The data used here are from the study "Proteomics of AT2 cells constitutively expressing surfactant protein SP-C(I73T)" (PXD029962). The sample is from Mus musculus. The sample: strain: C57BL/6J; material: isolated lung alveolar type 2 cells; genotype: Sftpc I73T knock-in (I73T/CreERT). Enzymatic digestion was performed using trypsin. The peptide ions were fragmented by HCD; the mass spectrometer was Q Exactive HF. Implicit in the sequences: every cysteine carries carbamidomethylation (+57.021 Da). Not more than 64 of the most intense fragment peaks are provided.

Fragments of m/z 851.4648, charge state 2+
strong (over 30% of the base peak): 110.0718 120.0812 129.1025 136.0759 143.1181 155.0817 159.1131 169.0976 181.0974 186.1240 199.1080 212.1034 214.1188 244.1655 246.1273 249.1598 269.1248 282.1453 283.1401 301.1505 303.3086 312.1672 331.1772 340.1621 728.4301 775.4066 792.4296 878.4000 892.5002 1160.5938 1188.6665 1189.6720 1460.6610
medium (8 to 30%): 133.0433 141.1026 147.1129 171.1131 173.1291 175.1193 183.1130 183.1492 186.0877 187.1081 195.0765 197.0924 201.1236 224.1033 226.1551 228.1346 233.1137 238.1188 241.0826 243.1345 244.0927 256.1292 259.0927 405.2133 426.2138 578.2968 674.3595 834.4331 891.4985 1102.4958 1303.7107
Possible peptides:
1) VNSVNPTVVLTDMGKK (confidence 0.90)
Molecular formula: C73H128N20O24S | Calculated monoisotopic mass: 1700.9131 Da | Error: +1.1 ppm | Order taken from the database: V1-N2, V4-N5, P6-V8, L10-T11, D12-K15
Assigned peaks: y1-H2O+ = 129.1025, y1+ = 147.1129, a2+ = 186.1240, b2-NH3+ = 197.0924, b2+ = 214.1188, b3-H2O+ = 283.1401, b3+ = 301.1505, y5+ = 578.2968, y7-NH3+ = 775.4066, y7+ = 792.4296, y8+ = 891.4985, y11+ = 1188.6665